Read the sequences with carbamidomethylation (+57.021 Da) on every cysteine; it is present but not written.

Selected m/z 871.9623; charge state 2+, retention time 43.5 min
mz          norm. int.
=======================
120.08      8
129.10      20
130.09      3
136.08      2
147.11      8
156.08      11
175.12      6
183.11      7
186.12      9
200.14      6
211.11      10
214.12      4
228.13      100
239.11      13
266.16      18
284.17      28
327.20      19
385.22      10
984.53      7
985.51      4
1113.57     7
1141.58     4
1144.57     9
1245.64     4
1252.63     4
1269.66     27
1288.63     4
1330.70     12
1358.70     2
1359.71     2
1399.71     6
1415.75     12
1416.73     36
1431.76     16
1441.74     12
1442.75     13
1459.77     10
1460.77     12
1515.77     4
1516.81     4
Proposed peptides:
- INVFGVENRDTLTHK (almost certain, 99%)
Elemental formula: C76H123N23O24
Monoisotopic mass: 1741.9111 Da
Mass error: -0.6 ppm
Peak annotations: 120.08 -> immonium F | 129.10 -> y1-H2O | 130.09 -> y1-NH3 | 147.11 -> y1 | 186.12 -> int(NV-CO) | 200.14 -> a2 | 211.11 -> b2-NH3 | 214.12 -> int(NV) | 228.13 -> b2 | 239.11 -> int(TH) | 266.16 -> y2-H2O | 284.17 -> y2 | 327.20 -> b3 | 385.22 -> y3 | 984.53 -> y8 | 1113.57 -> y9 | 1144.57 -> b10 | 1245.64 -> b11 | 1252.63 -> y11-NH3 | 1269.66 -> y11 | 1330.70 -> a12 | 1358.70 -> b12 | 1359.71 -> b12 isotope | 1399.71 -> y12-NH3 | 1416.73 -> y12 | 1431.76 -> a13 | 1441.74 -> b13-H2O | 1442.75 -> b13-H2O isotope | 1459.77 -> b13 | 1460.77 -> b13 isotope

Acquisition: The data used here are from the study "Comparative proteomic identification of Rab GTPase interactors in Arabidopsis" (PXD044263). The biological material was derived from Arabidopsis thaliana. Recorded for this sample: strain: Col-0; material: roots; treatment: naphthyl acetic acid; dose: 5 µM; time: 3 days after treatment (17 days growth); medium: 0.3x Murashige and Skoog, 1% sucrose, liquid; extract: anti-GFP co-immunoprecipitation of crosslinked microsomes. Protease: trypsin. Recorded on Q Exactive.